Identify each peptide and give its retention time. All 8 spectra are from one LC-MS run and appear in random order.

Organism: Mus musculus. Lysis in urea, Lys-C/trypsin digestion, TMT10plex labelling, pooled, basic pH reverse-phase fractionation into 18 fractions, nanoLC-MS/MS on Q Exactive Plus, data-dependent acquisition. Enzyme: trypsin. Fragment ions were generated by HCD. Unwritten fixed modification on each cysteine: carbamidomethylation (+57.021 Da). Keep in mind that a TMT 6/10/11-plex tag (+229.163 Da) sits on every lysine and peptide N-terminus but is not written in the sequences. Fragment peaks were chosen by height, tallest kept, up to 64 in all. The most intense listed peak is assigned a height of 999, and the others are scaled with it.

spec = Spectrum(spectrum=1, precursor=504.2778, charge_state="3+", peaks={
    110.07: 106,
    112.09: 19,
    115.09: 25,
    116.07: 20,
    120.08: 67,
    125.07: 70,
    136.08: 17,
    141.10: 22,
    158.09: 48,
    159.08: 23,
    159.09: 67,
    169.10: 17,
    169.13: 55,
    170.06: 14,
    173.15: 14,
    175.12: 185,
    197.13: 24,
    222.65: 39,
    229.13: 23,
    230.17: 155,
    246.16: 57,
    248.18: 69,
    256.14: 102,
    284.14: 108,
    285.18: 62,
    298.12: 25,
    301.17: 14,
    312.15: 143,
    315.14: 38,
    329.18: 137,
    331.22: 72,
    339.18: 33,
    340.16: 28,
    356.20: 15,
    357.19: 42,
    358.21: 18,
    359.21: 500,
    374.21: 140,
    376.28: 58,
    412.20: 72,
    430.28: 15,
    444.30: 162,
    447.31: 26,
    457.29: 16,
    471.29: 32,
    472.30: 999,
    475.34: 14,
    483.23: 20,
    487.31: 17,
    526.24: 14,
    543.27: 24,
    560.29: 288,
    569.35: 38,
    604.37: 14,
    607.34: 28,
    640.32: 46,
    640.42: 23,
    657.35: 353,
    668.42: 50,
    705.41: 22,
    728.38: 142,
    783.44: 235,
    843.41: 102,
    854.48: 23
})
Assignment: EIPVDAPWQAR
Estimated confidence: high
Identified fragments:
* 175.12 = y1
* 246.16 = y2
* 374.21 = y3
* 560.29 = y4
* 657.35 = y5
* 329.18 = y5^2
* 728.38 = y6
* 843.41 = y7
* 359.21 = b1
* 472.30 = b2
* 569.35 = b3
* 668.42 = b4
* 783.44 = b5
* 854.48 = b6
* 158.09 = y1-NH3
* 229.13 = y2-NH3
* 356.20 = y3-H2O
* 357.19 = y3-NH3
* 543.27 = y4-NH3
* 640.32 = y5-NH3
* 331.22 = a1
* 444.30 = a2
* 640.42 = a4
* 141.10 = internal AP-CO
* 169.10 = internal AP
* 169.13 = internal PV-CO
* 197.13 = internal PV
* 256.14 = internal PW-CO
* 284.14 = internal PW
* 312.15 = internal PVD
* 315.14 = internal WQ
* 412.20 = internal PWQ
* 483.23 = internal APWQ
* 112.09 = R-NH3 immonium
* 159.09 = W immonium
* 230.17 = intact tag
Elution time: 106.7 minutes

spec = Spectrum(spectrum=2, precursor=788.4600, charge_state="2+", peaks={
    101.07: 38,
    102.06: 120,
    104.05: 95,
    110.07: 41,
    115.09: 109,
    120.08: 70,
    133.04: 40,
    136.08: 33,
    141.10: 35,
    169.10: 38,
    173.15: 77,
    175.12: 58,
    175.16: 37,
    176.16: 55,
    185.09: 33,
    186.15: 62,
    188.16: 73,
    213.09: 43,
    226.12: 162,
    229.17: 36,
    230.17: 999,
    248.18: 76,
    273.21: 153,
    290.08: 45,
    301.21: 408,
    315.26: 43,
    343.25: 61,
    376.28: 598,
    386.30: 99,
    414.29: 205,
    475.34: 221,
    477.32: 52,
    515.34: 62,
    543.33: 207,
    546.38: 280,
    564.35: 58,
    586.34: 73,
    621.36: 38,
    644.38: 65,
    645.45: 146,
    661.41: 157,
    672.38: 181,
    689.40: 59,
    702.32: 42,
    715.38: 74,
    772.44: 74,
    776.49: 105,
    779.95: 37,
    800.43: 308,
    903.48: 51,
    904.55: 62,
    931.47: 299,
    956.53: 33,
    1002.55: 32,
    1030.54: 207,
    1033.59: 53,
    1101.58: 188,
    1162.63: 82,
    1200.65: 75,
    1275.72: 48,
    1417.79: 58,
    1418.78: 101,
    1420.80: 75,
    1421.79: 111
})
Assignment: AIEEQMVAVK
Estimated confidence: high
Identified fragments:
* 376.28 = y1
* 475.34 = y2
* 546.38 = y3
* 645.45 = y4
* 776.49 = y5
* 904.55 = y6
* 1033.59 = y7
* 1162.63 = y8
* 1275.72 = y9
* 301.21 = b1
* 414.29 = b2
* 543.33 = b3
* 672.38 = b4
* 800.43 = b5
* 931.47 = b6
* 1030.54 = b7
* 1101.58 = b8
* 1200.65 = b9
* 273.21 = a1
* 386.30 = a2
* 515.34 = a3
* 644.38 = a4
* 772.44 = a5
* 903.48 = a6
* 1002.55 = a7
* 779.95 = parent-NH3^2
* 101.07 = Q immonium
* 102.06 = E immonium
* 104.05 = M immonium
* 230.17 = intact tag
Elution time: 97.4 minutes

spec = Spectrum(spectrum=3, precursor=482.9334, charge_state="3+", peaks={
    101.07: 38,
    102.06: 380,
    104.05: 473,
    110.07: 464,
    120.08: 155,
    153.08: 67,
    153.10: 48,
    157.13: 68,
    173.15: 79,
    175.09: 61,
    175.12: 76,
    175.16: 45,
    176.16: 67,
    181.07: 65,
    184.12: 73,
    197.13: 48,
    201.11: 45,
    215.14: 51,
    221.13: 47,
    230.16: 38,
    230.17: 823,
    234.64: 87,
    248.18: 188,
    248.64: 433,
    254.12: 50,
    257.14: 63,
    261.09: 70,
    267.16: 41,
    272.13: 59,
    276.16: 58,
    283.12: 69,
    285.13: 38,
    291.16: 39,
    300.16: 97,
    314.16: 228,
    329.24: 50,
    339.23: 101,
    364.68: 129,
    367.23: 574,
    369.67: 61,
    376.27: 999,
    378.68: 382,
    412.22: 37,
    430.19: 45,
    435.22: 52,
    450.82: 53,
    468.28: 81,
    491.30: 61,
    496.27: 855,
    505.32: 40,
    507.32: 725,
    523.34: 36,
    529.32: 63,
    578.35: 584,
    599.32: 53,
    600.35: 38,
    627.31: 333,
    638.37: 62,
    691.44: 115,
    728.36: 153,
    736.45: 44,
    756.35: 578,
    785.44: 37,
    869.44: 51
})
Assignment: HEMELAMK
Estimated confidence: high
Identified fragments:
* 376.27 = y1
* 507.32 = y2
* 578.35 = y3
* 691.44 = y4
* 367.23 = b1
* 184.12 = b1^2
* 496.27 = b2
* 248.64 = b2^2
* 627.31 = b3
* 314.16 = b3^2
* 756.35 = b4
* 378.68 = b4^2
* 869.44 = b5
* 435.22 = b5^2
* 369.67 = b4-H2O^2
* 339.23 = a1
* 468.28 = a2
* 599.32 = a3
* 728.36 = a4
* 261.09 = internal EM
* 102.06 = E immonium
* 104.05 = M immonium
* 110.07 = H immonium
* 230.17 = intact tag
Elution time: 79.4 minutes

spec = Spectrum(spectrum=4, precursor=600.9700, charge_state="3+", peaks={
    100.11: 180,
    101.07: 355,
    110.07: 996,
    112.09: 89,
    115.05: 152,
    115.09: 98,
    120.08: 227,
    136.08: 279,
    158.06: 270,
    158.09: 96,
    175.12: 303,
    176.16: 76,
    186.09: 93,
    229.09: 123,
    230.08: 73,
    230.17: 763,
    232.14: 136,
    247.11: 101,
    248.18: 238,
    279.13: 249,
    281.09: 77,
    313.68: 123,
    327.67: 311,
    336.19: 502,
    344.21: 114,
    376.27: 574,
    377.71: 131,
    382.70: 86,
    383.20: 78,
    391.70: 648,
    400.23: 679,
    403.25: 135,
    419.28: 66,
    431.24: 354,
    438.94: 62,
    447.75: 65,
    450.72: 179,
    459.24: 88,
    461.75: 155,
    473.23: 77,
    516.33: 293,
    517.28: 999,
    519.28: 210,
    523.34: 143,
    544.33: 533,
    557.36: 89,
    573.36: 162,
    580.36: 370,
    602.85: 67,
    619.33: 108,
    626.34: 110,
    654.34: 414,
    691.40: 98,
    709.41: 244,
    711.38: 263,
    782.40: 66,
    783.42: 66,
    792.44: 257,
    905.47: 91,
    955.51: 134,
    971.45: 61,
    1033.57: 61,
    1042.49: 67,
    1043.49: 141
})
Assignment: TADHQYM[+15.9949]EGFK
Estimated confidence: high
Identified fragments:
* 376.27 = y1
* 523.34 = y2
* 580.36 = y3
* 709.41 = y4
* 517.28 = b3
* 654.34 = b4
* 327.67 = b4^2
* 782.40 = b5
* 391.70 = b5^2
* 473.23 = b6^2
* 691.40 = y4-H2O
* 792.44 = y5-CH4SO
* 955.51 = y6-CH4SO
* 382.70 = b5-H2O^2
* 626.34 = a4
* 101.07 = Q immonium
* 110.07 = H immonium
* 120.08 = F immonium
* 136.08 = Y immonium
* 230.17 = intact tag
Elution time: 64.4 minutes

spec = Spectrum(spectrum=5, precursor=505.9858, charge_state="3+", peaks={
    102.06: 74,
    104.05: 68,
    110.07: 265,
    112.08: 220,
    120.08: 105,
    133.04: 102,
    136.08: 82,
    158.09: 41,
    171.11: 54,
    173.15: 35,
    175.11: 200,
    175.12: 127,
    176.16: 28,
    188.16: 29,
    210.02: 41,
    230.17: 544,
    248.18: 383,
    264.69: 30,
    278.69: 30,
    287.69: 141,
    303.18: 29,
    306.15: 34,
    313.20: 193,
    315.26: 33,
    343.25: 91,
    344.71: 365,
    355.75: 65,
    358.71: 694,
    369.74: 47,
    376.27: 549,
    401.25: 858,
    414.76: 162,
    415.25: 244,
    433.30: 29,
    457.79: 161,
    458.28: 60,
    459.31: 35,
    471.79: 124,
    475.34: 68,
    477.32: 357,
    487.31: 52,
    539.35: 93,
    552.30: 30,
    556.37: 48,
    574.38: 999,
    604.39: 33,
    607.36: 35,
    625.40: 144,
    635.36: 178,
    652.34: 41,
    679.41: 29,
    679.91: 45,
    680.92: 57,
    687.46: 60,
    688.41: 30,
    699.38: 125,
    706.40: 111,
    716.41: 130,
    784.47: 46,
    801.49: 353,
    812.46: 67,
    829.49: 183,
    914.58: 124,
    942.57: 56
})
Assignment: RGLCIIPTK
Estimated confidence: high
Identified fragments:
* 376.27 = y1
* 477.32 = y2
* 574.38 = y3
* 287.69 = y3^2
* 687.46 = y4
* 278.69 = b3^2
* 716.41 = b4
* 358.71 = b4^2
* 829.49 = b5
* 415.25 = b5^2
* 942.57 = b6
* 471.79 = b6^2
* 459.31 = y2-H2O
* 556.37 = y3-H2O
* 539.35 = b3-NH3
* 699.38 = b4-NH3
* 812.46 = b5-NH3
* 688.41 = a4
* 801.49 = a5
* 914.58 = a6
* 133.04 = C(cam) immonium
* 230.17 = intact tag
Elution time: 95.4 minutes

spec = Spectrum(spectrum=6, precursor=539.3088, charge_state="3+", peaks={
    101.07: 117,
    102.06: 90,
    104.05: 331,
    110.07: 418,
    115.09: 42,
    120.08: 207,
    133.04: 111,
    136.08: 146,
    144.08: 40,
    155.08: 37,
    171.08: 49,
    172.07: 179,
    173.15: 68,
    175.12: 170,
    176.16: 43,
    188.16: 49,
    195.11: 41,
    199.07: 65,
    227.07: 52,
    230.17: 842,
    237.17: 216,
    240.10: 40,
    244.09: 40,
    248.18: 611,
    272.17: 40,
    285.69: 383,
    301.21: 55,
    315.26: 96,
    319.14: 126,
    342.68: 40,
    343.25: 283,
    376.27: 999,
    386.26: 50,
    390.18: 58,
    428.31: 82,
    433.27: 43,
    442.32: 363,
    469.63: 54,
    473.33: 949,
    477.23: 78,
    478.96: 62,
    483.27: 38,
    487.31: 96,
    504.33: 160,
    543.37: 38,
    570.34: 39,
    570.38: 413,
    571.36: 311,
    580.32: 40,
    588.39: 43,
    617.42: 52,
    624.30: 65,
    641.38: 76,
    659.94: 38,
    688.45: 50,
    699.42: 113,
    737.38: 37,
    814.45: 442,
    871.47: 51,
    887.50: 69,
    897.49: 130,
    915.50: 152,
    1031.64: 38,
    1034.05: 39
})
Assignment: IVEQDTMPPK
Estimated confidence: high
Identified fragments:
* 376.27 = y1
* 473.33 = y2
* 237.17 = y2^2
* 570.38 = y3
* 285.69 = y3^2
* 343.25 = b1
* 442.32 = b2
* 571.36 = b3
* 699.42 = b4
* 814.45 = b5
* 915.50 = b6
* 897.49 = b6-H2O
* 315.26 = a1
* 543.37 = a3
* 887.50 = a6
* 195.11 = internal PP
* 244.09 = internal QD
* 101.07 = Q immonium
* 102.06 = E immonium
* 104.05 = M immonium
* 230.17 = intact tag
Elution time: 84.1 minutes

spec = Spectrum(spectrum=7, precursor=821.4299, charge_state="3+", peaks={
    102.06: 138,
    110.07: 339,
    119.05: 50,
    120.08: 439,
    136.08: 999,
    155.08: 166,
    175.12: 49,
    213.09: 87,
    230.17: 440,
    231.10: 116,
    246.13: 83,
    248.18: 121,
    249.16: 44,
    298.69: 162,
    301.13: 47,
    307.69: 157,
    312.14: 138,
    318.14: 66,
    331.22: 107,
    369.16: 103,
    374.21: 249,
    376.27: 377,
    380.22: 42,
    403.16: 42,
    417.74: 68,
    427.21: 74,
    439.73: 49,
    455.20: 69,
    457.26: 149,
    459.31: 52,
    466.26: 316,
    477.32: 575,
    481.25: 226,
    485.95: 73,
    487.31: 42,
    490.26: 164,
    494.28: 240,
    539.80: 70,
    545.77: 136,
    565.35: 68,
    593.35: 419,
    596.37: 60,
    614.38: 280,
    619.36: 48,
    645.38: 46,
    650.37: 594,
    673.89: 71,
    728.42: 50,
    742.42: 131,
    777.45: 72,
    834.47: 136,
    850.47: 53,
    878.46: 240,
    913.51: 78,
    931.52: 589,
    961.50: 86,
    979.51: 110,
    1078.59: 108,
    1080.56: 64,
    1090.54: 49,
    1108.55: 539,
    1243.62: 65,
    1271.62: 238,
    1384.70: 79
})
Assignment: TYVGPMTEYLFPGYHTK
Estimated confidence: high
Identified fragments:
* 376.27 = y1
* 477.32 = y2
* 614.38 = y3
* 307.69 = y3^2
* 777.45 = y4
* 834.47 = y5
* 417.74 = y5^2
* 931.52 = y6
* 466.26 = y6^2
* 1078.59 = y7
* 539.80 = y7^2
* 331.22 = b1
* 494.28 = b2
* 593.35 = b3
* 650.37 = b4
* 878.46 = b6
* 979.51 = b7
* 1108.55 = b8
* 1271.62 = b9
* 1384.70 = b10
* 459.31 = y2-H2O
* 596.37 = y3-H2O
* 298.69 = y3-H2O^2
* 380.22 = y4-H2O^2
* 913.51 = y6-H2O
* 457.26 = y6-H2O^2
* 961.50 = b7-H2O
* 1090.54 = b8-H2O
* 565.35 = a3
* 850.47 = a6
* 1080.56 = a8
* 1243.62 = a9
* 155.08 = internal GP
* 213.09 = internal TE-H2O
* 231.10 = internal TE
* 301.13 = internal YH
* 318.14 = internal PGY
* 455.20 = internal PGYH
* 102.06 = E immonium
* 110.07 = H immonium
* 120.08 = F immonium
* 136.08 = Y immonium
* 230.17 = intact tag
Elution time: 140.2 minutes

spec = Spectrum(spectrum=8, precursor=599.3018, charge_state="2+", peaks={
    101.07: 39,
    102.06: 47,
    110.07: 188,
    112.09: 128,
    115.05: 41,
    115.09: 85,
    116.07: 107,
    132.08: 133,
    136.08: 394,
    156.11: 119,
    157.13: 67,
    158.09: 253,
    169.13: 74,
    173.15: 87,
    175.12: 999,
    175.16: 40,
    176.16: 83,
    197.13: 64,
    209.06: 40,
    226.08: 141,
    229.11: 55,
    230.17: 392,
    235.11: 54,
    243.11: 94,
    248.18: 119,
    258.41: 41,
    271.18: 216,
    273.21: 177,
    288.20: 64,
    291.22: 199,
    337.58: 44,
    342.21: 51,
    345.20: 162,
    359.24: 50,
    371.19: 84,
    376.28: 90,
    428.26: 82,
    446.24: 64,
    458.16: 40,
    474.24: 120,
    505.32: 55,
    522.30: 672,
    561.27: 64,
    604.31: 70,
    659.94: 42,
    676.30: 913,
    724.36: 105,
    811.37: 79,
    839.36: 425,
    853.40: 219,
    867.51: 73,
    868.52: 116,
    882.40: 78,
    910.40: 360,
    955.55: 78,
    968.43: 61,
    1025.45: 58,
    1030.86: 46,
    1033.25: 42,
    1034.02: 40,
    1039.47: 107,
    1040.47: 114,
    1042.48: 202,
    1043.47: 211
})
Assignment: DESDYALR
Estimated confidence: high
Identified fragments:
* 175.12 = y1
* 288.20 = y2
* 359.24 = y3
* 522.30 = y4
* 724.36 = y6
* 853.40 = y7
* 345.20 = b1
* 474.24 = b2
* 561.27 = b3
* 676.30 = b4
* 839.36 = b5
* 910.40 = b6
* 158.09 = y1-NH3
* 271.18 = y2-NH3
* 342.21 = y3-NH3
* 446.24 = a2
* 811.37 = a5
* 882.40 = a6
* 235.11 = internal YA
* 102.06 = E immonium
* 112.09 = R-NH3 immonium
* 136.08 = Y immonium
* 230.17 = intact tag
Elution time: 53.7 minutes